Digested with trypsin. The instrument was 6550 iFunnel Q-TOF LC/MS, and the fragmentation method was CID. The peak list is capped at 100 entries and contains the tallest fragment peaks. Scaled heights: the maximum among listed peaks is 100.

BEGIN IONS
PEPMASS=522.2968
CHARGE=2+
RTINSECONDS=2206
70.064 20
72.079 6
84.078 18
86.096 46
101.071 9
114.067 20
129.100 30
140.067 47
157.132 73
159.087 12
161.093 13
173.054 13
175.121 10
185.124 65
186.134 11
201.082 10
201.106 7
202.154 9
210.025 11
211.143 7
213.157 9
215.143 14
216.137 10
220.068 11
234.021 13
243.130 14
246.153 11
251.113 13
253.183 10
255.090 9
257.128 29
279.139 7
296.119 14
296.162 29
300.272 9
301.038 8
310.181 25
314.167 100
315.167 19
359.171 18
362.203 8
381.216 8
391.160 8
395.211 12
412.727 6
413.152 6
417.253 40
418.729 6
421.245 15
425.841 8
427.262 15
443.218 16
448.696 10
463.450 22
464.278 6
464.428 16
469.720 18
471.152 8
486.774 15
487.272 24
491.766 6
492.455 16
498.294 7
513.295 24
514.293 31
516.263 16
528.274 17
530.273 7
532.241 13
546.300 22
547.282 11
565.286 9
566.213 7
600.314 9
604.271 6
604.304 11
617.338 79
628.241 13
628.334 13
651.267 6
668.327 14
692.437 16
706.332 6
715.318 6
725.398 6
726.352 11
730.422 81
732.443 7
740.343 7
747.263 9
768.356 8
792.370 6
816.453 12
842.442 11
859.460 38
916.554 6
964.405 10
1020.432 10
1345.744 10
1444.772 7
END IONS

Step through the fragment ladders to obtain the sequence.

Since the precursor at m/z 522.2968 has charge 2+, its neutral mass is 1042.579 Da.

y ladder (C-terminus first), start = water + proton (19.018):
y1 175.121: +156.103 = R
y2 246.153: +71.032 = A
y3 417.253: +171.100 = K(+43.01)
y4 546.300: +129.047 = E
y5 617.338: +71.038 = A
y6 730.422: +113.084 = L/I
y7 859.460: +129.038 = E
MH+ minus the last y ion: 184.13 = a gap, perhaps A + L/I

From the N-terminus, the b series, with one proton (1.007) as its origin:
b? 314.167: +313.160 = an open gap
b? 427.262: +113.095 = L/I
b? 498.294: +71.032 = A

These steps get as far as <gap 184.13>ELAEK(+43.01)AR, leaving the gaps open. Mass does not tell L from I, so L stands for either.

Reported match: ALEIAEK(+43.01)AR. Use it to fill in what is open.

AL weighs 184.121, for the gap of 184.13.
Peptide mass: 1042.577 Da (calculated).

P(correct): 90%
Fragment ions: 175.121 y_1; 246.153 y_2; 417.253 y_3; 546.300 y_4; 617.338 y_5; 730.422 y_6; 859.460 y_7; 486.774 y_8^2; 314.167 b_3; 427.262 b_4; 498.294 b_5; 600.314 y_5-NH3; 842.442 y_7-NH3; 296.162 b_3-H2O; 157.132 a_2; 513.295 precursor-H2O^2; 86.096 immonium L/I